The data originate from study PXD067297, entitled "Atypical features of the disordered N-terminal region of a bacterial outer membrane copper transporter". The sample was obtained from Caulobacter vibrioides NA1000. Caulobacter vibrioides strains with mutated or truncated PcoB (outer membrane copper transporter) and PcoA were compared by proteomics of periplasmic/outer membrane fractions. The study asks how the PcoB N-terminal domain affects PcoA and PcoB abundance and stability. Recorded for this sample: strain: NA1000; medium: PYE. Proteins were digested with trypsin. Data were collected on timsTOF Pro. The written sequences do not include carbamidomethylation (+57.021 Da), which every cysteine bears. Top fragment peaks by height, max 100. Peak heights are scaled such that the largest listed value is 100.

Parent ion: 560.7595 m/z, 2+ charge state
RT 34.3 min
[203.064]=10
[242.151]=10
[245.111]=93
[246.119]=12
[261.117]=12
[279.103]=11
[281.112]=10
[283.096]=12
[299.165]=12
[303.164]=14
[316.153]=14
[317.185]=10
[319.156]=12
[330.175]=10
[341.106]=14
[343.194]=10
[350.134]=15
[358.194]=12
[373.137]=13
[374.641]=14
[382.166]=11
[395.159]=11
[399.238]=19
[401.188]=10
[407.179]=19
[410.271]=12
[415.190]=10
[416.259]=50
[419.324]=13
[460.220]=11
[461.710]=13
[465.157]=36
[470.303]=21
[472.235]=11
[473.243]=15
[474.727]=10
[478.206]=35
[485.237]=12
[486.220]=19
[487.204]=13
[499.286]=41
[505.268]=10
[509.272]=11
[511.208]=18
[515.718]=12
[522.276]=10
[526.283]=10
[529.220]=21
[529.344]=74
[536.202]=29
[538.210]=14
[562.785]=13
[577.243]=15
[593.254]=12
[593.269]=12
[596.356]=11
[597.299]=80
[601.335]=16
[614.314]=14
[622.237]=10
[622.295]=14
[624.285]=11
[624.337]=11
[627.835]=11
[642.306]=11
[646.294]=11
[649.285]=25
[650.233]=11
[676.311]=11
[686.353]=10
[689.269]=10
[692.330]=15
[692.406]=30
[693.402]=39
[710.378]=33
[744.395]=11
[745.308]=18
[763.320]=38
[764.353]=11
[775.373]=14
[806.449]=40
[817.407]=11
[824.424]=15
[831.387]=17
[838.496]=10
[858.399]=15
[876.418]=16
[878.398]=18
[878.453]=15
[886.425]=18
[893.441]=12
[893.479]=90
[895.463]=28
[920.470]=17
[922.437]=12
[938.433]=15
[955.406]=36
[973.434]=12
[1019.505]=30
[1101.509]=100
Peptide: AYDDAIGGLPE (confidence 99%)
Elemental formula: C49H73N11O19
Calculated monoisotopic mass: 1119.5084 Da
Bonds covered: 7 of 10
From protein: Ubiquinol-cytochrome C reductase chaperone (CCNA_01429, A0A0H3C9C4)
Protein's organism: Caulobacter vibrioides
Cleavage: one end was not made by the enzyme
Order not fixed by the main ion series: A1-Y2, P10-E11
Fragment ions: y2 = 245.111, b3 = 350.134, y3 = 358.194, b4 = 465.157, y5 = 472.235, b5 = 536.202, b6 = 649.285, b8-H2O = 745.308, b8 = 763.320, b9-H2O = 858.399, b9 = 876.418, y9 = 886.425